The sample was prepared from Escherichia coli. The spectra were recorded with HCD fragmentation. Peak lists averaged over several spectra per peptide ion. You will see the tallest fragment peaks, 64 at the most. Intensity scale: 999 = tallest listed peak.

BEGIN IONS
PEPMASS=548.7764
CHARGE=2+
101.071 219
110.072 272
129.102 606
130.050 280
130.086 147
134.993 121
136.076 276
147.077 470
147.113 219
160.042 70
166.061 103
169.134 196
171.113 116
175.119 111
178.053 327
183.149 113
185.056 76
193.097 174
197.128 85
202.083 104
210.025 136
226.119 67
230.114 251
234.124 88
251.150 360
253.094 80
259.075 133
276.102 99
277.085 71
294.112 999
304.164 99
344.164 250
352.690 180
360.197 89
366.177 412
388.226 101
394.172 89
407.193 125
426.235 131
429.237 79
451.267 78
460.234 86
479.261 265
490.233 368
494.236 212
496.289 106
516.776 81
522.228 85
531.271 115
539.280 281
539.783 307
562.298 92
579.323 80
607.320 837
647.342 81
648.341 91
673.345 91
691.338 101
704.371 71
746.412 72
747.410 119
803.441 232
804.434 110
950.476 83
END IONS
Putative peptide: IHDIQPVM[Oxidation]Q (confidence 0.99)
Molecular formula: C47H77N13O15S; Theoretical neutral mass: 1095.5383 Da; Matched intensity: 58%; Cleavages seen: 7 of 8; Organism: Escherichia coli
Matched peaks:
101.071	imm(Q)
110.072	imm(H)
130.050	y1-17
147.077	y1
169.134	internal PV-28
197.128	internal PV
226.119	internal QP
230.114	y2-64
251.150	b2
253.094	internal HD
276.102	y2-18
277.085	y2-17
294.112	y2
304.164	b5^2+
344.164	internal PVM[Oxidation]
352.690	b6^2+
366.177	b3
426.235	y4-64
451.267	a4
479.261	b4
490.233	y4
494.236	internal HDIQ
516.776	precursor-64^2+
579.323	a5
607.320	b5
704.371	b6
803.441	b7
804.434	b7 iso1
950.476	b8